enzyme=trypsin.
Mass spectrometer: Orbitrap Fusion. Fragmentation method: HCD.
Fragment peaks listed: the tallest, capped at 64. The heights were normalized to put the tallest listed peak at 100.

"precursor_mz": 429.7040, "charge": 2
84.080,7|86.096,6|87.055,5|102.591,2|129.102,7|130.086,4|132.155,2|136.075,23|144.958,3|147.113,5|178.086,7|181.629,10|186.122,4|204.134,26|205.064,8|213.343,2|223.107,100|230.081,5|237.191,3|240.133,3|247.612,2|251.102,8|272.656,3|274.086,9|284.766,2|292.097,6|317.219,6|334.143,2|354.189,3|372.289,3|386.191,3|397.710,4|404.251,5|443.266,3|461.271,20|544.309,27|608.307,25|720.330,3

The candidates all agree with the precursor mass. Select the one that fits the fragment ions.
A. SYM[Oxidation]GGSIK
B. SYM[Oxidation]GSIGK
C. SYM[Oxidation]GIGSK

Option: B; peptide: SYM[Oxidation]GSIGK.

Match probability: 99%
Matched peaks: 147.113 (y1) | 204.134 (y2) | 317.219 (y3) | 404.251 (y4) | 461.271 (y5) | 608.307 (y6) | 386.191 (y7++) | 251.102 (b2) | 129.102 (y1-H2O) | 130.086 (y1-NH3) | 186.122 (y2-H2O) | 443.266 (y5-H2O) | 544.309 (y6-CH4SO) | 354.189 (y7-CH4SO++) | 334.143 (b3-CH4SO) | 223.107 (a2) | 205.064 (internal-M[Oxidation]G) | 274.086 (internal-M[Oxidation]GS-H2O) | 292.097 (internal-M[Oxidation]GS) | 84.080 (K-NH3 immonium) | 86.096 (L/I immonium) | 136.075 (Y immonium)